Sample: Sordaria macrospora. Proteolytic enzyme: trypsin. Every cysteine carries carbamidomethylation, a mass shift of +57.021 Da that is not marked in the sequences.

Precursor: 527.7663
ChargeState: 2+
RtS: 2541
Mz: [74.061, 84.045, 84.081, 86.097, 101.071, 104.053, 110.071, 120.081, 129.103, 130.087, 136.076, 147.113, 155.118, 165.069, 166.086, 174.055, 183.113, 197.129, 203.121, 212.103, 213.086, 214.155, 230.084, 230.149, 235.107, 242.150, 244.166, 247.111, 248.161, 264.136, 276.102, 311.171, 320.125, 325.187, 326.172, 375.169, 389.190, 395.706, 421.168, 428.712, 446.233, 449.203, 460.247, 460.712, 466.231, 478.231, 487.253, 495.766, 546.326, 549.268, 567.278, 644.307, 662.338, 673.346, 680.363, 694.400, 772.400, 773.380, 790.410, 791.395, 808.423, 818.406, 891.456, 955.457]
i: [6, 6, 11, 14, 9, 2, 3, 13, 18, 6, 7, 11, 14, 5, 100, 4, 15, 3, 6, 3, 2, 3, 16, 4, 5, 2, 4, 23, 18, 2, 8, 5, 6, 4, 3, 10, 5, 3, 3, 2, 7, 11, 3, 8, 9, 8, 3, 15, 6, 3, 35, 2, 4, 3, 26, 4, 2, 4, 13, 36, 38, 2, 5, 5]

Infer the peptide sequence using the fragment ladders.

The precursor sits at m/z 527.7663 with charge 2+, so the neutral mass is 1053.518 Da.

Take water plus a proton (19.018) as the start and read the y series from the C-terminus:
y1 147.113: +128.095 = K
y2 248.161: +101.048 = T
y ion 466.231: +218.070 = a gap (could be A + M(+15.99), or M + S, in either order)
y ion 567.278: +101.047 = T
y ion 680.363: +113.085 = L/I
y ion 808.423: +128.060 = Q
y ion 955.457: +147.034 = M(+15.99)
Remainder from the last y ion to MH+: 99.07 = V

b ions in order from the N-terminus, measured from a proton (1.007):
b2 247.111: +246.104 = a gap (could be M(+15.99) + V, in either order)
b3 375.169: +128.058 = Q

Result: VM(+15.99)QLT{218.070}TK, incomplete where a mass is shown. L is written for L/I.

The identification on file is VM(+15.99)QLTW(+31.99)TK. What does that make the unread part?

W(+31.99) accounts for the 218.070 gap (calc. 218.069).
The peptide's calculated mass is 1053.516 Da.

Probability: 0.90
Fragment matches: 808.423 (y6); 791.395 (y6-NH3); 567.278 (y4); 680.363 (y5); 247.111 (b2); 129.103 (y1-H2O); 248.161 (y2); 183.113 (b2-CH4SO); 495.766 (prec-CH4SO^2); 86.097 (L/I immonium); 790.410 (y6-H2O); 147.113 (y1); 84.081 (K-NH3 immonium); 449.203 (y3-NH3); 375.169 (b3); 466.231 (y3); 101.071 (Q immonium); 478.231 (y7^2); 276.102 (int. M(+15.99)Q); 446.233 (y7-CH4SO^2); 84.045 (Q-NH3 immonium); 130.087 (y1-NH3); 74.061 (T immonium); 320.125 (int. TW(+31.99)); 891.456 (y7-CH4SO); 311.171 (b3-CH4SO); 955.457 (y7); 230.149 (y2-H2O); 395.706 (y6-H2O^2); 214.155 (int. QL-CO); 549.268 (y4-H2O); 242.150 (int. QL); 104.053 (M immonium)